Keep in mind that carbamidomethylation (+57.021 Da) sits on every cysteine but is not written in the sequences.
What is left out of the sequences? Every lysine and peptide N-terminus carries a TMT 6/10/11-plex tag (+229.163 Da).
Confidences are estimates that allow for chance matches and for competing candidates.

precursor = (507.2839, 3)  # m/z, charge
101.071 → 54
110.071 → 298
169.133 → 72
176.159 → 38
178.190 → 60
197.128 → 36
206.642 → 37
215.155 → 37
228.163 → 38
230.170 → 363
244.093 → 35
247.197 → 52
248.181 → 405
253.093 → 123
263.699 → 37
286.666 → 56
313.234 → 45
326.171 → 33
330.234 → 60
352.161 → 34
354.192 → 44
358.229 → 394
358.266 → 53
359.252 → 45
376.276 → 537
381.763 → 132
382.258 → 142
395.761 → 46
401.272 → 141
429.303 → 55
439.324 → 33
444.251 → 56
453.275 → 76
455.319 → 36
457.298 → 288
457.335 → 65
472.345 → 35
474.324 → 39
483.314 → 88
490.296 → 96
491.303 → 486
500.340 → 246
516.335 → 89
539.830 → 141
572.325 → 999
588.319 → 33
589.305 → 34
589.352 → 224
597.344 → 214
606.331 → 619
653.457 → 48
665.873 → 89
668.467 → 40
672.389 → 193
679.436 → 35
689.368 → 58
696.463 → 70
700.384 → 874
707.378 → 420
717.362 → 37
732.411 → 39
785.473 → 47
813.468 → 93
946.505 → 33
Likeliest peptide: QVDQLTN[Deamidated]DK (99%)
Chemical formula: C59[13C]8H112N14[15N]2O23; Precursor error: +0.2 ppm; Bond coverage: 8 of 8; Source protein: Vimentin (VIM, P08670); Precursor neutral mass: 1518.830 Da; Stretches of unproven order: none
Annotated peaks: Imm-Q 101.071; whole tag 230.170; internal-DQ 244.093; a1 330.234; y4++ 354.192; b1 358.229; y1-H2O 358.266; y1-NH3 359.252; y1 376.276; a2 429.303; b2 457.298; y2 491.303; b3 572.325; y3-H2O 588.319; y3-NH3 589.305; y3 606.331; a4 672.389; y4-H2O 689.368; b4 700.384; y4 707.378; a5 785.473; b5 813.468

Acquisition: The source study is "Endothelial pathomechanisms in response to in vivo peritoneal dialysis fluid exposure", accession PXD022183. Sample organism: Homo sapiens. Enzymatic digestion was performed using trypsin. The spectra come from Q Exactive, and fragmentation was by HCD.